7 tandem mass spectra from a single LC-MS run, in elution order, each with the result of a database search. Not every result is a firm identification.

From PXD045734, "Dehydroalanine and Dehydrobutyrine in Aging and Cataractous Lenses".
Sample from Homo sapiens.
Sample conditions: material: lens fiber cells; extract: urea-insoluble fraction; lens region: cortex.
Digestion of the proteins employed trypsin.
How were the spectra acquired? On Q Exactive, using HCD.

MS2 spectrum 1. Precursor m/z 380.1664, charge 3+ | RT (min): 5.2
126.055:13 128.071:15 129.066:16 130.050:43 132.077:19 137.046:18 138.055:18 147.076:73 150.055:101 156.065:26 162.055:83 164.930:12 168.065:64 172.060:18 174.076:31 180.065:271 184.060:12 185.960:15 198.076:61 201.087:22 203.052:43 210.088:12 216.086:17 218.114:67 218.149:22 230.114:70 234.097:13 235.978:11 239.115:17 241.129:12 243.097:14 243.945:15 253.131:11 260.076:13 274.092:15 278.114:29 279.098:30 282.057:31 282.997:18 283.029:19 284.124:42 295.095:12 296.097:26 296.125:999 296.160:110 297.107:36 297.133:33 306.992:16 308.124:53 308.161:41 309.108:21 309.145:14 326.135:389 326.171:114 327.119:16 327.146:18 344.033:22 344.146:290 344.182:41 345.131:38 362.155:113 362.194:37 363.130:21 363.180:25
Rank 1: not identified

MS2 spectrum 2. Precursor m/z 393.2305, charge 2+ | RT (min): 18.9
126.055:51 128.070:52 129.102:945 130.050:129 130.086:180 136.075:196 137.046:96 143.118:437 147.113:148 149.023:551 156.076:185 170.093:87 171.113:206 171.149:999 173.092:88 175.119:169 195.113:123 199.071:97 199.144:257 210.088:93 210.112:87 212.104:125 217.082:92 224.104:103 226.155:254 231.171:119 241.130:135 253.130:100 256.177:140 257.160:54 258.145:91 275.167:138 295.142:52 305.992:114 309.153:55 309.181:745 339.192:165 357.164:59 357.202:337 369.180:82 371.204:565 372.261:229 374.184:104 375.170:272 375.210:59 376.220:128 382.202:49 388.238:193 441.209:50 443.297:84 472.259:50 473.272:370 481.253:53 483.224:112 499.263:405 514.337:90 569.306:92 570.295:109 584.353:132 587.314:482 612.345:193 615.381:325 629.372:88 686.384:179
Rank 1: VVNPTQK
Certainty: 98%
Close rivals: nothing close
Marked peaks: y1 at 147.11 | y2 at 275.17 | y3 at 376.22 | y4 at 473.27 | y5 at 587.31 | y6 at 686.38 | b2 at 199.14 | y1-H2O at 129.10 | y1-NH3 at 130.09 | y2-H2O at 257.16 | y2-NH3 at 258.15 | y5-H2O at 569.31 | a2 at 171.15 | internal NPTQ at 441.21

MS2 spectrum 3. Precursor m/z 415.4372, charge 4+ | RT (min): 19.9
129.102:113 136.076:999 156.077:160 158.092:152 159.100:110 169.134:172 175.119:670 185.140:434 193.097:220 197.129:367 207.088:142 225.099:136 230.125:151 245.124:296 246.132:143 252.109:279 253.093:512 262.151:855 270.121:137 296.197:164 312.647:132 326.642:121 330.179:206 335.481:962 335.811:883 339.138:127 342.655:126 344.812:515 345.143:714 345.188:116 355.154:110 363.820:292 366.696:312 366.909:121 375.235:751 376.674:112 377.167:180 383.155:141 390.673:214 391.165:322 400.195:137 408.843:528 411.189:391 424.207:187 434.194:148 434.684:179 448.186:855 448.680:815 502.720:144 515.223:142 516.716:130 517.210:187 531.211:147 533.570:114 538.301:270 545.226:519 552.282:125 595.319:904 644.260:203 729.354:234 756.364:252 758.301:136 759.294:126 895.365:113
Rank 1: no reliable match

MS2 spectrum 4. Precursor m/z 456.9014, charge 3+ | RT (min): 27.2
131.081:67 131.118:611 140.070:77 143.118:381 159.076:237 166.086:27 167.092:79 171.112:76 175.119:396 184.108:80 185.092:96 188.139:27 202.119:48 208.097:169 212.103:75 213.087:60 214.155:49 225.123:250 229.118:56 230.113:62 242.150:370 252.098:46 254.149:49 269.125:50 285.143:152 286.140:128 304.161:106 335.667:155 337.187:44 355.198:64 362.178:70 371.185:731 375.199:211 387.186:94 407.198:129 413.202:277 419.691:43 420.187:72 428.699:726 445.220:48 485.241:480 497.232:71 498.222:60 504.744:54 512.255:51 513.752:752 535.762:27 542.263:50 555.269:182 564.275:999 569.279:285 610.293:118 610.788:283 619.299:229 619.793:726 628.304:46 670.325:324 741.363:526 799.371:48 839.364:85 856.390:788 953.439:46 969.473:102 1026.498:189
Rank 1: no reliable match

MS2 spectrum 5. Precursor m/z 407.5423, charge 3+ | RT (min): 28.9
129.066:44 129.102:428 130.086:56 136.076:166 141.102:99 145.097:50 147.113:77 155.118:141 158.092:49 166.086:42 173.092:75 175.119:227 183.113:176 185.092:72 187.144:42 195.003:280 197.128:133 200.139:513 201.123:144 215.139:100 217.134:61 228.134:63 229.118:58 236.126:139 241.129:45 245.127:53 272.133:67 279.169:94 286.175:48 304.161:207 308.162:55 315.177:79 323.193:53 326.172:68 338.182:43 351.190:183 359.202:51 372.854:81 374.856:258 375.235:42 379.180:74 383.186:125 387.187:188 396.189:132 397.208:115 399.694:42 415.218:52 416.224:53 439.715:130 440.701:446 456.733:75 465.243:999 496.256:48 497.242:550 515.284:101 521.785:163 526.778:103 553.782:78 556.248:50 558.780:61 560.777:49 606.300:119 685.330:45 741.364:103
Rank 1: NLIDRETGM[Oxidation]R
Certainty: 90%
Close rivals: nothing close
Marked peaks: y1 at 175.12 | y3 at 379.18 | y6++ at 383.19 | y7++ at 440.70 | y8++ at 497.24 | y9++ at 553.78 | b2 at 228.13 | y1-NH3 at 158.09 | y3-CH4SO at 315.18 | y4-CH4SO at 416.22 | y6-CH4SO++ at 351.19 | y8-CH4SO++ at 465.24 | y9-CH4SO++ at 521.79 | a2 at 200.14

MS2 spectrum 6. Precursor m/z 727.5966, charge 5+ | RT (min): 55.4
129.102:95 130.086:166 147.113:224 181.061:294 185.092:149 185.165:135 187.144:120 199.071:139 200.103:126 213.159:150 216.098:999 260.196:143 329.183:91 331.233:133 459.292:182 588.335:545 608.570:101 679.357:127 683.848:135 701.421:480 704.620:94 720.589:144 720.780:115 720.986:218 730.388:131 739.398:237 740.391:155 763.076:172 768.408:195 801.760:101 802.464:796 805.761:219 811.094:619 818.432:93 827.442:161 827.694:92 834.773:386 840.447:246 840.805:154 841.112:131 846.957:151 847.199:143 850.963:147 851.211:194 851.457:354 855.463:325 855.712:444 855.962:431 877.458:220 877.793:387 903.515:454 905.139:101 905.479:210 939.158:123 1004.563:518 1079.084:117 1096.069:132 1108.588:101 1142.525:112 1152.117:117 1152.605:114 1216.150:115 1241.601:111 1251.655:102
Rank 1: SQLEEGREVLSHLQAQRVELQAQTTTLEQAIK
Certainty: 90%
Close rivals: nothing close
Marked peaks: y1 at 147.11 | y2 at 260.20 | y3 at 331.23 | y4 at 459.29 | y5 at 588.34 | y6 at 701.42 | y7 at 802.46 | y8 at 903.52 | y9 at 1004.56 | b2 at 216.10 | b3 at 329.18 | b20++ at 1152.12 | b20+++ at 768.41 | b21+++ at 811.09 | b22++ at 1251.66 | b22+++ at 834.77 | b23+++ at 877.46 | y1-H2O at 129.10 | y1-NH3 at 130.09 | b2-NH3 at 199.07 | internal VL-CO at 185.17 | internal QA at 200.10 | internal VL at 213.16 | b23+++ 13C at 877.79

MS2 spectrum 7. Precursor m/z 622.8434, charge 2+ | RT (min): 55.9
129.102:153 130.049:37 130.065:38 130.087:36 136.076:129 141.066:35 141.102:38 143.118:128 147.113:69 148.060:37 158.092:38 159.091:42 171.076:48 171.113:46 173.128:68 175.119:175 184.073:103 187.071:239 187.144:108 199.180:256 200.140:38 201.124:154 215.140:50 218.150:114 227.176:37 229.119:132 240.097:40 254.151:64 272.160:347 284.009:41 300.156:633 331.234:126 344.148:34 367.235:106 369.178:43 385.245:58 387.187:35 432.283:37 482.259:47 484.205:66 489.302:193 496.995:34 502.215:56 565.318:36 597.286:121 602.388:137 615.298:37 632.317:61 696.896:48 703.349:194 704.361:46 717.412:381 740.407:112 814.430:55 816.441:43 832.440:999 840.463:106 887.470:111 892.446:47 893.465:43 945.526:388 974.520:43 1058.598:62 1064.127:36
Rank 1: no reliable match